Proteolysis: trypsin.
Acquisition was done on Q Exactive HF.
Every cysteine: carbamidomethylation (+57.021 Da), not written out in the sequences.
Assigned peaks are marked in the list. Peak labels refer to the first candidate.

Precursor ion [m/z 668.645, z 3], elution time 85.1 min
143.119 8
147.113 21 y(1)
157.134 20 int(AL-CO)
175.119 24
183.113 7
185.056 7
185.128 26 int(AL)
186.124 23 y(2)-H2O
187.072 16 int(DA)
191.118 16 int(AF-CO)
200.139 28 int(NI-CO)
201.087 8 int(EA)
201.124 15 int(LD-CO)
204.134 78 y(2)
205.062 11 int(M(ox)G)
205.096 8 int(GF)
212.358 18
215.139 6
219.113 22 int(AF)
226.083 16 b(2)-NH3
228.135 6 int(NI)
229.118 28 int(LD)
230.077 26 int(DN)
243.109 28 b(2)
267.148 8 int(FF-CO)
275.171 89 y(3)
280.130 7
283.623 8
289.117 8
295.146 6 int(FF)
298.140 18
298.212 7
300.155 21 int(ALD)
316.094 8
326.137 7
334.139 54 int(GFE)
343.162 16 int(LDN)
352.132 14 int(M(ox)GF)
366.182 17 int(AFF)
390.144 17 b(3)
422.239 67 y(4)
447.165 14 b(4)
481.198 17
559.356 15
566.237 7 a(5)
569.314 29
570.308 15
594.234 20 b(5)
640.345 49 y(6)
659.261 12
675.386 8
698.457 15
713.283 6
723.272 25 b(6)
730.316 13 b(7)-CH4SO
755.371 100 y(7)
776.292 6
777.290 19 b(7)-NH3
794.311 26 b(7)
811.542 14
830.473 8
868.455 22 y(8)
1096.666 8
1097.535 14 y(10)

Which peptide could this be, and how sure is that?
NQM(ox)GFEALDNIDAFFAGK
Conf.: very high

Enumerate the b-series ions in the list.
b2, b3, b4, b5, b6 and b7.

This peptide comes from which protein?
Lactate dehydrogenase (SAMN04488557_2639, A0A1I7NLZ1, Hyphomicrobium facile), residues 298 to 315.

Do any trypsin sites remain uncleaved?
No missed cleavages.

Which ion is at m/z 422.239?
The ion observed at m/z 422.239 is y(4). It represents the last 4 residues (FAGK), charge 1+.